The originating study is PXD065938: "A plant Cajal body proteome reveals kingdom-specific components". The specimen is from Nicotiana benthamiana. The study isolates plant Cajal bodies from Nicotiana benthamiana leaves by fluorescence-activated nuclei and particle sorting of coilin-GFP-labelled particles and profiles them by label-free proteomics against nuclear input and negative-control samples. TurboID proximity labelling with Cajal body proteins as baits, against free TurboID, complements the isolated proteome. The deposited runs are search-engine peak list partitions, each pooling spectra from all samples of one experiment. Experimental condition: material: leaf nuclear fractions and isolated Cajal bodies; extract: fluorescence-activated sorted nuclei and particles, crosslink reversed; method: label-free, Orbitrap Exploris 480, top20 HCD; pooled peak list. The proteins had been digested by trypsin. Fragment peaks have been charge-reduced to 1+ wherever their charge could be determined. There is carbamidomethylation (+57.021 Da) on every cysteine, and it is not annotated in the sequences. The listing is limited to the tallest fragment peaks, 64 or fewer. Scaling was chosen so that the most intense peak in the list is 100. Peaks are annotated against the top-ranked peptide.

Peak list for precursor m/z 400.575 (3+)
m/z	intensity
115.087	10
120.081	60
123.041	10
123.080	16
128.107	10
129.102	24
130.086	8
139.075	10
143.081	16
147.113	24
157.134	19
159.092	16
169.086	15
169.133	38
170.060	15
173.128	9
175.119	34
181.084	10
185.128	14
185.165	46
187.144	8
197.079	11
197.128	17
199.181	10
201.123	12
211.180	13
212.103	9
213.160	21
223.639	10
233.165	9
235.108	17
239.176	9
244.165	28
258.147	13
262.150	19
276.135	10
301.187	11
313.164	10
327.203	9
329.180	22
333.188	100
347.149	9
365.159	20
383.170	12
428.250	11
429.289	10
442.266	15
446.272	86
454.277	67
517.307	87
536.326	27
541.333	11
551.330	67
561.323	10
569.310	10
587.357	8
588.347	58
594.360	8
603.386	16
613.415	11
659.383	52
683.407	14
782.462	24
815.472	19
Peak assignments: 115.087 [internal-AA-CO], 143.081 [internal-AA], 157.134 [internal-LA-CO], 175.119 [y1], 185.128 [internal-LA], 185.165 [a2], 213.160 [b2], 223.639 [y4++], 258.147 [internal-TGV], 262.150 [y2], 327.203 [internal-AAAL], 329.180 [internal-ATGV], 333.188 [y3], 442.266 [b5], 446.272 [y4], 517.307 [y5], 541.333 [b6], 588.347 [y6], 594.360 [b7-H2O], 659.383 [y7], 683.407 [b8], 815.472 [y9]
Candidate sequences:
#1 VLATGVAAALASR [0.99]
Explained intensity: 48% | Cleavages seen: 10 of 12 | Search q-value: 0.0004 | Residues the ladder does not order: V1-L2, A3-T4